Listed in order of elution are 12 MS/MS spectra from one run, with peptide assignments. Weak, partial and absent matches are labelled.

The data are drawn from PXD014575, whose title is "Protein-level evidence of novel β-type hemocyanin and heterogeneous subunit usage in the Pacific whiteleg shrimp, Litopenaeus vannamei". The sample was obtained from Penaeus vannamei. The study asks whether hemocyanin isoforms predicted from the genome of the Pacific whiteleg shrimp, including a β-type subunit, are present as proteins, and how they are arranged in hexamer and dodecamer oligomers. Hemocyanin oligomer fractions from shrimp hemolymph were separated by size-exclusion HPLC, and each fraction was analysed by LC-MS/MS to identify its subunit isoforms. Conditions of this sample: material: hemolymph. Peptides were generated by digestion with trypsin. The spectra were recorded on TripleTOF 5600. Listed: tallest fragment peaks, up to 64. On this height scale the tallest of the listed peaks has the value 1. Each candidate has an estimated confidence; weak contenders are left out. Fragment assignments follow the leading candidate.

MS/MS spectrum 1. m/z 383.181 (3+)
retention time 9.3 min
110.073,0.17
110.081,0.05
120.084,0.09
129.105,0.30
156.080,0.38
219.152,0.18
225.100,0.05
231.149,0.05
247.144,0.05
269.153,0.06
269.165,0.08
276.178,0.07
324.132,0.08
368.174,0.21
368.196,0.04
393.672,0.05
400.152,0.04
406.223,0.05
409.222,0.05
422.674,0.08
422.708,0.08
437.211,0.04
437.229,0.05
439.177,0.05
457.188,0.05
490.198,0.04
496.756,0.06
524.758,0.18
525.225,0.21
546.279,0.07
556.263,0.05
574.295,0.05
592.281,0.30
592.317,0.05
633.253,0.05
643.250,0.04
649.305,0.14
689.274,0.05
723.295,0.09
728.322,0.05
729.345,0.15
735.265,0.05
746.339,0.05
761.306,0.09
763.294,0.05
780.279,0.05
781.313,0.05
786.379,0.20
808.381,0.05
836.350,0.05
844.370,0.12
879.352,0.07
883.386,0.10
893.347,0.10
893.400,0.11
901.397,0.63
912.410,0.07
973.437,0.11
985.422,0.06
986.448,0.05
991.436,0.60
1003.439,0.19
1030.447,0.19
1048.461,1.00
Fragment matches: none made
Peptide matches: no confident match

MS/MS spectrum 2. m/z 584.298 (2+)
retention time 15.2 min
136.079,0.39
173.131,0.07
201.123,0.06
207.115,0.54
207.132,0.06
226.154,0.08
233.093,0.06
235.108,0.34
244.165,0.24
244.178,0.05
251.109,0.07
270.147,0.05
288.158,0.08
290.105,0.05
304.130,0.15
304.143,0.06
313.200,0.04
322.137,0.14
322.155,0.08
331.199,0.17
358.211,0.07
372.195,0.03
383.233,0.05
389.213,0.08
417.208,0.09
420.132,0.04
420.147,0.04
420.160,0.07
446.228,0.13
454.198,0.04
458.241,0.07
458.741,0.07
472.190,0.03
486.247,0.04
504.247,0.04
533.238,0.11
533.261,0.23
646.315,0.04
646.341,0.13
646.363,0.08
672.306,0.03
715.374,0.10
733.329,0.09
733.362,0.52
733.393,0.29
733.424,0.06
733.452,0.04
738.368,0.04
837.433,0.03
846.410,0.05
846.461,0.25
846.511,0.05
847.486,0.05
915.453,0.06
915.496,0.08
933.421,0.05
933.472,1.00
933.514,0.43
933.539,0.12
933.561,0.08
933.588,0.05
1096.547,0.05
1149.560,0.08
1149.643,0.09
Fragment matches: y9 at 933.47, a2 at 207.12, y7 at 733.36, b2 at 235.11, y8 at 846.46, y2 at 244.17, y5 at 533.26, y3 at 331.20, b3-H2O at 304.13, b3 at 322.14, y4 at 446.23, y6 at 646.34, y7-H2O at 715.37, b4-H2O at 417.21, y9-H2O at 915.50, y2-H2O at 226.15, internal-SLS at 288.16, internal-SL-CO at 173.13, y9-NH3++ at 458.74, y9-H2O++ at 458.24, internal-SL at 201.12, internal-SLS-H2O at 270.15, y10 at 1096.55, b5-H2O at 504.25
Peptide matches: {"AYSLSLSDSPK": 0.99}
PTMs: none
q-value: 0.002

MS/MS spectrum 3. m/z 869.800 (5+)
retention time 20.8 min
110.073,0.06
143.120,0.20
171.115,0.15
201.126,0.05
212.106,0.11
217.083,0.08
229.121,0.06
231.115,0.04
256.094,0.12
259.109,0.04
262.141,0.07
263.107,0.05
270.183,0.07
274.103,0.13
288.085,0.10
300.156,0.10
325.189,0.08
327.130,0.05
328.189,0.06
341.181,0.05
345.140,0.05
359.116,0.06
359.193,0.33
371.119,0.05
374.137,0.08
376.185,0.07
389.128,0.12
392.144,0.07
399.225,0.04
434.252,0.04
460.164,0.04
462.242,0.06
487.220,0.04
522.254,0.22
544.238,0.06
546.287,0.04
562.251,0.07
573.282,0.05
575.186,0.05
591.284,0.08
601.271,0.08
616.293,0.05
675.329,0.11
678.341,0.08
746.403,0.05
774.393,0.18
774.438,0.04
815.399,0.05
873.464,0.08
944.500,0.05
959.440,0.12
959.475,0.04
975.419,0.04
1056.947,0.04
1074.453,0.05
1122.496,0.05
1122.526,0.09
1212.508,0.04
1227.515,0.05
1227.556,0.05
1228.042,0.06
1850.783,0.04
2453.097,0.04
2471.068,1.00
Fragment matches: y21 at 2471.07, y3 at 359.19, y4 at 522.25, a2 at 143.12, b7 at 774.39, b2 at 171.12, internal-TDG at 274.10, internal-TDG-H2O at 256.09, internal-TDGD at 389.13, internal-PN at 212.11, b6 at 675.33, b3 at 300.16, internal-DGD at 288.09, y10 at 1122.53, internal-TD at 217.08, b8 at 873.46, y6 at 678.34, internal-EFD-H2O at 374.14, internal-PNL at 325.19, internal-PNLHE at 591.28, b5 at 562.25, internal-EFD at 392.14, y2 at 262.14, internal-VVA at 270.18, internal-FDL at 376.19, b5-H2O at 544.24, internal-DLV at 328.19, imm(H) at 110.07, internal-PNLH at 462.24, y21-NH3++ iso1 at 1228.04, internal-DGDA at 359.12, internal-DL at 229.12, b9 at 944.50, internal-ENT-H2O at 327.13, y21-NH3++ at 1227.56, a7 at 746.40, y3-H2O at 341.18, internal-VT at 201.13, y7 at 815.40, internal-FD at 263.11, internal-ENT at 345.14, y9 at 959.48, y21-H2O at 2453.10
Peptide matches: {"GLEFDLVVAVTDGDADSAVPNLHENTEYNHYGSHGVYPDK": 0.90}
PTMs: none
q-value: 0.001

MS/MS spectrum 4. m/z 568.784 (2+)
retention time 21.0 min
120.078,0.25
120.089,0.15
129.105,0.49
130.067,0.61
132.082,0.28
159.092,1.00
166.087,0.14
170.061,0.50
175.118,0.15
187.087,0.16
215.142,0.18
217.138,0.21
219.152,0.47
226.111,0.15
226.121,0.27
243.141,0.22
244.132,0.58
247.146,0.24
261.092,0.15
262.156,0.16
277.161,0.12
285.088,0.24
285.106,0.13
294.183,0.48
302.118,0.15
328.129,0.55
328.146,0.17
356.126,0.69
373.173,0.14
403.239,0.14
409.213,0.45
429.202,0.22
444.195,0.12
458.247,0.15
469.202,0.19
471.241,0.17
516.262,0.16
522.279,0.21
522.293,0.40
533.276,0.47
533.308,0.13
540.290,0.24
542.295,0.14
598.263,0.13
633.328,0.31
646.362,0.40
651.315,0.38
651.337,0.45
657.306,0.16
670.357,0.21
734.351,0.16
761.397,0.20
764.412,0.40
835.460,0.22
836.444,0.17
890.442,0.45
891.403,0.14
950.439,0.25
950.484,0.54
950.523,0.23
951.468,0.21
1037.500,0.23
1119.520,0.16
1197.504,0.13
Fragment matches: none made
Peptide matches: none found

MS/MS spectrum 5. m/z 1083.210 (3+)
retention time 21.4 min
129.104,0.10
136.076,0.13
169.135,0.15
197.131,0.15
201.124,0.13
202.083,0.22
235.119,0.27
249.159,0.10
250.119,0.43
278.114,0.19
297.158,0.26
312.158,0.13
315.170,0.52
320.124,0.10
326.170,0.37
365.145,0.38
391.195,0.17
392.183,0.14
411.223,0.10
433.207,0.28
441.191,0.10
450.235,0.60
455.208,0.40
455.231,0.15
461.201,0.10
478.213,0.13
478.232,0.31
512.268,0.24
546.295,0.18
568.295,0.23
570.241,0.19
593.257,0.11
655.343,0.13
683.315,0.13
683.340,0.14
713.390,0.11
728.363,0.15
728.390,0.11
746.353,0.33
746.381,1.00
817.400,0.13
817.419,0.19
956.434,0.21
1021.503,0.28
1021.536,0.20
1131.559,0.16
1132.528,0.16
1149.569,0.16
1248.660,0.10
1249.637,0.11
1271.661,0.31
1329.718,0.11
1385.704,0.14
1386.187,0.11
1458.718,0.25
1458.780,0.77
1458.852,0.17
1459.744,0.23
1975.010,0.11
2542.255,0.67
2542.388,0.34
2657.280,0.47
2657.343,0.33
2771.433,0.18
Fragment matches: y6 at 746.38, y13 at 1458.78, y22 at 2542.26, a4 at 450.24, b3 at 315.17, internal-NY-CO at 250.12, internal-PVEE at 455.21, internal-SNY at 365.15, internal-LDP at 326.17, y23 at 2657.34, y22++ at 1271.66, b4 at 478.23, y9 at 1021.50, internal-PH at 235.12, b3-H2O at 297.16, y25-NH3++ at 1458.72, y4 at 512.27, internal-PVEEL at 568.30, internal-SN at 202.08, internal-NY at 278.11, y7 at 817.42, internal-NYL at 391.20, y10 at 1149.57, y10-H2O at 1131.56, y10-NH3 at 1132.53, internal-PV-CO at 169.14, y6-H2O at 728.36, internal-PV at 197.13, internal-YLD at 392.18, y24++ at 1385.70, imm(Y) at 136.08, internal-DPV at 312.16, b2 at 201.12, y17 at 1975.01, y24++ iso1 at 1386.19, y11 at 1248.66, b4-NH3 at 461.20, y3 at 411.22, y1-H2O at 129.10
Peptide matches: {"LSNYLDPVEELSWDKPIVQGFAPHTTYK": 0.99}
PTMs: none
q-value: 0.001

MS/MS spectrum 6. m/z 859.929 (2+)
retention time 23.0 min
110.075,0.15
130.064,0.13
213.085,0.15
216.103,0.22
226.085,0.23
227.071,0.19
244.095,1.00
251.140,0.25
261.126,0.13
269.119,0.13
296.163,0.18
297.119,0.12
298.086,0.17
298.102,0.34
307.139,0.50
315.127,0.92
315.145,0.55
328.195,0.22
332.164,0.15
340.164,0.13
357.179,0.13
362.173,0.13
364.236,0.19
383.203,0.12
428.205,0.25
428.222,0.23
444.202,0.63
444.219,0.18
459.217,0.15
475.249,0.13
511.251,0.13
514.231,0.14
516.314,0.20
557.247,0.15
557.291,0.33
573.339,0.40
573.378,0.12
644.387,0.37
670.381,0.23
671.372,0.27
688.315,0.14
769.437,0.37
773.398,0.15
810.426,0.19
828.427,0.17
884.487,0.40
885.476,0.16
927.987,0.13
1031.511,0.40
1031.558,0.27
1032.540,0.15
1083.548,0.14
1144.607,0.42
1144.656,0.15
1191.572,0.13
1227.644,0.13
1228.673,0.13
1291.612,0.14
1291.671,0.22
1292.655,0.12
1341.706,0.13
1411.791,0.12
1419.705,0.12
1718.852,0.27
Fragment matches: b2 at 244.10, b3 at 315.13, y3 at 444.20, y2 at 307.14, y9 at 1144.61, y7 at 884.49, y8 at 1031.51, y6 at 769.44, b3-NH3 at 298.10, y4 at 557.29, parent at 1718.85, b2-H2O at 226.09, b4 at 428.22, y5 at 670.38, a2 at 216.10, y10 at 1291.67, b2-NH3 at 227.07, internal-LIH at 364.24, y7 iso1 at 885.48, internal-ALM(+15.99) at 332.16, b5-H2O at 557.25, b6 at 688.32, internal-LFDV at 475.25, b5-CH4SO at 511.25, internal-LM(+15.99) at 261.13, y10-CH4SO at 1227.64, internal-FDV at 362.17, b3-H2O at 297.12, y12-CH4SO at 1411.79, y10 iso1 at 1292.66
Peptide matches: {"NEALM(+15.99)LFDVLIHC(+57.02)K": 0.99}
PTMs: oxidation on M5 and carbamidomethylation on C13
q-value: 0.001

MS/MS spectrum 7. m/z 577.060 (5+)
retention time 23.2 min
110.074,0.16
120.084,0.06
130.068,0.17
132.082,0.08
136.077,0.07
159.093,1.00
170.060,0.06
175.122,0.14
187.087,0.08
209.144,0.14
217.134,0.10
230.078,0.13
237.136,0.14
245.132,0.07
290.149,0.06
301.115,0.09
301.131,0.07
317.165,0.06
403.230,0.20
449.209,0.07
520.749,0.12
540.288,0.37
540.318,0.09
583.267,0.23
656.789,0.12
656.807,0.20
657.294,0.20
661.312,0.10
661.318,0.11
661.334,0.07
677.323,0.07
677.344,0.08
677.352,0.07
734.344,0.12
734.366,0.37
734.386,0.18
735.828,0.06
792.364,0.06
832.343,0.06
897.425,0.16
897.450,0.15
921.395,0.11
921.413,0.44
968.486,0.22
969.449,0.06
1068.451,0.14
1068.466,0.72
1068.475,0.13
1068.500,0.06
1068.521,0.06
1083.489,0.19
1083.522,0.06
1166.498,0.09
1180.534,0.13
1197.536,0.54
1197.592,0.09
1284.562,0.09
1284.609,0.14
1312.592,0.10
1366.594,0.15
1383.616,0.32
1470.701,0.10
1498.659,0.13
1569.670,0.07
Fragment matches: none made
Peptide matches: unidentified

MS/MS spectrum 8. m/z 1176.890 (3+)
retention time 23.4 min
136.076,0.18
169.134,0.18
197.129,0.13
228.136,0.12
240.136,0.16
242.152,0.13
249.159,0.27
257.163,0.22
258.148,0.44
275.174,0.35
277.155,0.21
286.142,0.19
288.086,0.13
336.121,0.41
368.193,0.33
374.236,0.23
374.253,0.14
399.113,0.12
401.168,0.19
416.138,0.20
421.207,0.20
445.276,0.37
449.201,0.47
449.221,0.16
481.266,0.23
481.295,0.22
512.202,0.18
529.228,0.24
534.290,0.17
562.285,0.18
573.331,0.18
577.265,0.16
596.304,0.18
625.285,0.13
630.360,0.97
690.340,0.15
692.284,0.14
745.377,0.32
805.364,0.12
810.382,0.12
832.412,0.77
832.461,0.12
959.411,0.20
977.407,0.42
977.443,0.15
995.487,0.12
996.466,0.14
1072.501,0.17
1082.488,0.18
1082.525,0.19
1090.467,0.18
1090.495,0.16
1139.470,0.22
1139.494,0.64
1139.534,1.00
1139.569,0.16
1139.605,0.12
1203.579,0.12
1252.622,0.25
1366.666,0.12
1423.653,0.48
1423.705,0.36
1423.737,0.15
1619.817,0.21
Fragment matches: y12 at 1139.53, y7 at 630.36, y9 at 832.41, b4 at 449.20, y2-NH3 at 258.15, b9 at 977.41, internal-YGD at 336.12, y4 at 445.28, y15 at 1423.71, y2 at 275.17, internal-PVGN at 368.19, y8 at 745.38, a2 at 249.16, y13 at 1252.62, y3 at 374.24, y2-H2O at 257.16, y17 at 1619.82, b2 at 277.16, a4 at 421.21, b9-H2O at 959.41, internal-QDGD at 416.14, internal-GDI at 286.14, y11 at 1082.53, internal-DGDL at 401.17, imm(Y) at 136.08, b5 at 562.29, y6 at 573.33, internal-PV-CO at 169.13, b10-H2O at 1072.50, a5 at 534.29, b10 at 1090.50, b6 at 690.34, y10-H2O at 977.44, internal-DGD at 288.09, internal-PV at 197.13, internal-IQ at 242.15, y17++ at 810.38, y14 at 1366.67, y10 at 995.49, internal-NL at 228.14, b7 at 805.36, b11 at 1203.58
Peptide matches: {"IYGDIQDGDLLATANSFDPVGNLGSYSDGGAAVQK": 0.99}
PTMs: none
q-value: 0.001

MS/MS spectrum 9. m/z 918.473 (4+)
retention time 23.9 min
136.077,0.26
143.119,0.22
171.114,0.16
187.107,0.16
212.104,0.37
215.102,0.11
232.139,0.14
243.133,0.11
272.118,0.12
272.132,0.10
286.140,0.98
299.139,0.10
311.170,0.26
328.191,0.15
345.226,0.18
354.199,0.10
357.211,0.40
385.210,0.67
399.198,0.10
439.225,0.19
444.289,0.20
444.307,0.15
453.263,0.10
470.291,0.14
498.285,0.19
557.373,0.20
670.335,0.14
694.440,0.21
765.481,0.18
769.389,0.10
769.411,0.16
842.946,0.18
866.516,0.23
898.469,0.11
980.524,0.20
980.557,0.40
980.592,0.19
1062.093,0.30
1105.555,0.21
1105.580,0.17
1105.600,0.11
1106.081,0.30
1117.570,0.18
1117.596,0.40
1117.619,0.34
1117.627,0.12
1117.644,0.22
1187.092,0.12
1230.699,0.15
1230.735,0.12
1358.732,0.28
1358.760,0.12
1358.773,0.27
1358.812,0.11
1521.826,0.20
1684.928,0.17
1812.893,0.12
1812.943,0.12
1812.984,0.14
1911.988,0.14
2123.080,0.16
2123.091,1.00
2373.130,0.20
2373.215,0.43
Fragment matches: y19 at 2123.09, b3 at 286.14, b4 at 385.21, y21 at 2373.22, y9 at 980.56, a4 at 357.21, internal-PN at 212.10, y10 at 1117.62, y20++ iso1 at 1106.08, y19++ at 1062.09, internal-PNV at 311.17, imm(Y) at 136.08, y8 at 866.52, a2 at 143.12, y6 at 694.44, y4 at 444.29, y5 at 557.37, y14 at 1521.83, b5 at 498.29, internal-PNVQ at 439.23, y3 at 345.23, y7 at 765.48, y15++ at 842.95, y20++ at 1105.58, y15 at 1684.93, b2 at 171.11, b8 at 769.41, internal-DV-CO at 187.11, y11 at 1230.70, y3-NH3 at 328.19, a5 at 470.29, b7 at 670.34, y17 at 1911.99, y2 at 232.14, internal-GDV at 272.12, y21++ at 1187.09, y13 at 1358.76, y16 at 1812.94, internal-DV at 215.10, y16-NH3++ at 898.47, internal-IE at 243.13, internal-SPN at 299.14
Peptide matches: {"GIDVLGDVIESSLYSPNVQYYGALHNTAHIVLGR": 0.99}
PTMs: none
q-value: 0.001

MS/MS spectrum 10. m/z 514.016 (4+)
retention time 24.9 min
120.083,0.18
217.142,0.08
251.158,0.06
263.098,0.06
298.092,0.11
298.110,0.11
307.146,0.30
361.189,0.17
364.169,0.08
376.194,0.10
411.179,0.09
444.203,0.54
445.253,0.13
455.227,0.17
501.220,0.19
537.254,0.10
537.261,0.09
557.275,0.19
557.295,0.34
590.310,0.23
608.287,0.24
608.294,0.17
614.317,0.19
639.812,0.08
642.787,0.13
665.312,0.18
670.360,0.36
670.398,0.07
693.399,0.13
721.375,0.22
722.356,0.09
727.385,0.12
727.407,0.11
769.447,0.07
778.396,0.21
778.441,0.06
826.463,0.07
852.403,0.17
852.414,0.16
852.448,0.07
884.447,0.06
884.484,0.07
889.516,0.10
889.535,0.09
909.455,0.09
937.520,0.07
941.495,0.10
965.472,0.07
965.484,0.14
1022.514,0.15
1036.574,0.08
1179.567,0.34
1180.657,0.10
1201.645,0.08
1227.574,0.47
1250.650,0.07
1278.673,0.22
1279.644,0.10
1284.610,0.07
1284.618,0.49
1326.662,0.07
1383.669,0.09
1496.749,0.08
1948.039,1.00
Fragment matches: none made
Peptide matches: unknown

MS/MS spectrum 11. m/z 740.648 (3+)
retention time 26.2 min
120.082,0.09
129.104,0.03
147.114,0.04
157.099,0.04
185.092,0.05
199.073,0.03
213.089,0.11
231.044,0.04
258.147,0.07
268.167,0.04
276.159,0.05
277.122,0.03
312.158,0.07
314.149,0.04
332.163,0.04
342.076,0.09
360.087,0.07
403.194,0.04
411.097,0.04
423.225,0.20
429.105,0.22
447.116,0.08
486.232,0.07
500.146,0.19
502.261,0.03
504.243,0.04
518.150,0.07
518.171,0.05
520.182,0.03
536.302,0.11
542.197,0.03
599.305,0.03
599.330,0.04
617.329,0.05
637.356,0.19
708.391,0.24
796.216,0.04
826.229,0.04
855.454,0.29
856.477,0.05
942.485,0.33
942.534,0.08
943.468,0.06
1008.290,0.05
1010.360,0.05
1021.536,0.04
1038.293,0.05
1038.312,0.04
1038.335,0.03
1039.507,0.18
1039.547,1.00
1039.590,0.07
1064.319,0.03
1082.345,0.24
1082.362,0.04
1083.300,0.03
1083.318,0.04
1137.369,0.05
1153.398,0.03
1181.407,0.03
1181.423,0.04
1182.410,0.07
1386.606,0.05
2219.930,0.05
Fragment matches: none made
Peptide matches: no reliable match

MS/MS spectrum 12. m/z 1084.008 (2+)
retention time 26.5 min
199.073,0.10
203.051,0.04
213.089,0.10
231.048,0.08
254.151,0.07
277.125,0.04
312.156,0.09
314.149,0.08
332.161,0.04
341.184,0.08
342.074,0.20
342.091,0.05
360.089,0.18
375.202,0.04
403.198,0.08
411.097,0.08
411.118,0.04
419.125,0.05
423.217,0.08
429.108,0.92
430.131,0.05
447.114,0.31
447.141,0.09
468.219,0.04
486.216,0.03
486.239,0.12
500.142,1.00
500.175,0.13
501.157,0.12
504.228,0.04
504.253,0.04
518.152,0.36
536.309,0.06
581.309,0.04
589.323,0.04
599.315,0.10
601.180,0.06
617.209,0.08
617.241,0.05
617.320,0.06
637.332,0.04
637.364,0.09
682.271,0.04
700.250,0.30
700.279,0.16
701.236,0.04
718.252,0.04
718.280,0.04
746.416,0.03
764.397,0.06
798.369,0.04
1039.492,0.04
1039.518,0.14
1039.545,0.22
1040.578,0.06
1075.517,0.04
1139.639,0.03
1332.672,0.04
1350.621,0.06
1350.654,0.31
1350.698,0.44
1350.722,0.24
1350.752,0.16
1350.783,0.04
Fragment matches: none made
Peptide matches: unknown